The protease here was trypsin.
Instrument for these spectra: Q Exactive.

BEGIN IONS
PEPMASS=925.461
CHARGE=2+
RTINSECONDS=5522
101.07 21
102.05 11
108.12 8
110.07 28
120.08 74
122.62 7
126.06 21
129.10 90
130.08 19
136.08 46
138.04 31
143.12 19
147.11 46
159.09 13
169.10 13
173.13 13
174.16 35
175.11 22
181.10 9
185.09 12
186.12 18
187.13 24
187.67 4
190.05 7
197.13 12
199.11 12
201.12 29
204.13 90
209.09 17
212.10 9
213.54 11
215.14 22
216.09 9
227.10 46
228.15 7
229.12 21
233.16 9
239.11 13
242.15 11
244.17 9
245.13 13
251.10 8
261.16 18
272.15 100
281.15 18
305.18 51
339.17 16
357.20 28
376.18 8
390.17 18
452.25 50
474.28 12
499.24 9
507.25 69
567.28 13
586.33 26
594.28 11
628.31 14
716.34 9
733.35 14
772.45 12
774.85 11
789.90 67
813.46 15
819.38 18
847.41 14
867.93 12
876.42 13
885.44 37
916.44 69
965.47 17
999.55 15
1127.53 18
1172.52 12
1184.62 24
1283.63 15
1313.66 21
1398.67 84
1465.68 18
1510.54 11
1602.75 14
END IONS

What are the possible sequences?
VGDINTERPGMLDFTGK
Confidence: confident, 99%

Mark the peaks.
[(102.05, "immonium E"), (120.08, "immonium F"), (129.10, "a2"), (147.11, "y1"), (186.12, "y2-H2O"), (305.18, "y3"), (376.18, "internal LDF"), (452.25, "y4"), (499.24, "b5"), (567.28, "y5"), (733.35, "y13++"), (789.90, "y14++"), (847.41, "y15++"), (885.44, "b8"), (916.44, "precursor-H2O++"), (965.47, "y9"), (1283.63, "b12"), (1398.67, "b13"), (1465.68, "y13")]

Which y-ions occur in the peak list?
y1, y3, y4, y5, y9, y13, y14 and y15.

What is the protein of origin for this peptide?
Acyl-CoA-binding protein (DBI, P07108), residues 37 to 53.